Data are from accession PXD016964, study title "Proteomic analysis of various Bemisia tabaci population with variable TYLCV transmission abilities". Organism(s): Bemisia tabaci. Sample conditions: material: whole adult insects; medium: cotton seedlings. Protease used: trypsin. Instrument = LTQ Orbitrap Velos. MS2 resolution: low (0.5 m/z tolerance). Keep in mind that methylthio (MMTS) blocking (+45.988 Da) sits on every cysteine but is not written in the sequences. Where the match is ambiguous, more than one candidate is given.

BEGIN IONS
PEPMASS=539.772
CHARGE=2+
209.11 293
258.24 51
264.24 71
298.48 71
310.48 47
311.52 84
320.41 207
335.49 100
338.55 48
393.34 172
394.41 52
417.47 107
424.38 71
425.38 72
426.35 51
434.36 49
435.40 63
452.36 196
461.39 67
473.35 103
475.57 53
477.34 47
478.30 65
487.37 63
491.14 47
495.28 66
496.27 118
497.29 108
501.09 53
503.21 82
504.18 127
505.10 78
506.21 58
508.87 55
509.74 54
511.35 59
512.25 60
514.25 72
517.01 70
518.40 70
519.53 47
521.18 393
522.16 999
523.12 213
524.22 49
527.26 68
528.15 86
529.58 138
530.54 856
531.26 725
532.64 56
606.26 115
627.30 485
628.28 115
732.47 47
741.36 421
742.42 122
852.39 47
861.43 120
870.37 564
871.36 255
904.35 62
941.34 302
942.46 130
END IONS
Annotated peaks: y6 = 627.30; y7 +N = 741.36; y8 +E = 870.37; y9 +A = 941.34; b2 +HA = 209.11; b4 +EN = 452.36; b9 = 904.35; y8-H2O = 852.39; b8++ or y4 = 417.47; y6 isotope = 628.28; y7 isotope = 742.42; y8 isotope = 871.36; y9 isotope = 942.46
Top hit: HAENPLGNAR
Estimated confidence: 0.99
Other contenders: none in contention
Elemental formula: C44H71N17O15
Theoretical neutral mass: 1077.5316 Da
Intensity explained: 32%
Bonds covered: 5 of 9
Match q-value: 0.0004
Protein's organism: Bemisia tabaci
Precursor neutral mass: 1077.529 Da